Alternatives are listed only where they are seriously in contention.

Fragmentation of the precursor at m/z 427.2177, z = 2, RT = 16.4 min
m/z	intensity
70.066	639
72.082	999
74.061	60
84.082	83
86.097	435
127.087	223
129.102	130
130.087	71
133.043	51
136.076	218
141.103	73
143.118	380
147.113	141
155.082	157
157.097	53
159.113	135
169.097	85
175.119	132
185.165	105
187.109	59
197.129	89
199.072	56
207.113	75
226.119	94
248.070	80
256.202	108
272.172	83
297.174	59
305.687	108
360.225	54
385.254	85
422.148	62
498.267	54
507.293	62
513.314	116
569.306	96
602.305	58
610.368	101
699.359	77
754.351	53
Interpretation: VSC(cam)FNVK
Posterior probability: 99%
Theoretical neutral mass: 852.4164 Da
Organism: Felis catus
Order not fixed by the main ion series: N5-V6
Assignments: 72.082 (imm V) | 147.113 (y1) | 159.113 (a2) | 129.102 (y1-H2O) | 169.097 (b2-H2O) | 84.082 (imm K-NH3) | 130.087 (y1-NH3) | 507.293 (y4) | 422.148 (int. C(cam)FN) | 187.109 (b2) | 360.225 (y3) | 754.351 (y6) | 133.043 (imm C(cam))

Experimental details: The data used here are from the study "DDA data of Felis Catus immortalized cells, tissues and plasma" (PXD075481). Taxonomy: Felis catus. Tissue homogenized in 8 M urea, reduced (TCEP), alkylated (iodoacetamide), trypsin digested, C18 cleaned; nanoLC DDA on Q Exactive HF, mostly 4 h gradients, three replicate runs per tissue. Sample conditions: material: brain tissue; health: healthy. Proteolysis was carried out with trypsin. The instrument was Q Exactive HF, and the fragmentation method was HCD.